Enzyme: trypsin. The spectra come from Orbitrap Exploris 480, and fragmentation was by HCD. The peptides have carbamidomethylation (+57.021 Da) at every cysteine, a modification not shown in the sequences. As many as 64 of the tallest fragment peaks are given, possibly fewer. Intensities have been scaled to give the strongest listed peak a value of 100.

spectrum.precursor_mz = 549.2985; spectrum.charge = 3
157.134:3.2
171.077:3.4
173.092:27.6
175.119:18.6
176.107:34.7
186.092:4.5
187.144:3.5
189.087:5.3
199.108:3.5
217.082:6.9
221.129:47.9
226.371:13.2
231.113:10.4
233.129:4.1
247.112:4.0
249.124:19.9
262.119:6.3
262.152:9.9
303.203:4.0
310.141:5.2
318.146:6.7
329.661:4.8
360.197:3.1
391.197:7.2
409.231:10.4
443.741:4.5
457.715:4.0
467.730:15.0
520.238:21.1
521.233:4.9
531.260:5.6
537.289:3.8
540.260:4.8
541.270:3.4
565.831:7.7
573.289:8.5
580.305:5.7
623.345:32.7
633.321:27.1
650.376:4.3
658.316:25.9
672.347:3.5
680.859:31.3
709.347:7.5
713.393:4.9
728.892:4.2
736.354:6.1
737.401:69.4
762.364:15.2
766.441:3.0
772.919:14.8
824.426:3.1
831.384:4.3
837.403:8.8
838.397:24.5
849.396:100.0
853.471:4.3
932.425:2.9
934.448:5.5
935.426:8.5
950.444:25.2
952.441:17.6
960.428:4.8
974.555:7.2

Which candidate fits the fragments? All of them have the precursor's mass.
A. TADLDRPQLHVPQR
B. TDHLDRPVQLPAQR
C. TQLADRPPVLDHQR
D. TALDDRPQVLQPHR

TALDDRPQVLQPHR, labeled D.

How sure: 99%
Peak labels: 737.40 is y12++; 623.35 is y10++; 680.86 is y11++; 173.09 is b2; 175.12 is y1; 772.92 is y13++; 409.23 is y3; 565.83 is y9++; 974.56 is y8; 650.38 is y5; 728.89 is y12-NH3++; 537.29 is y4; 672.35 is y11-NH3++
Another precursor seems to contribute: FTSELEESR (2+, m/z 549.26): 249.12 is b2; 262.15 is y2; 391.20 is y3; 520.24 is y4; 633.32 is y5; 762.36 is y6; 849.40 is y7; 950.44 is y8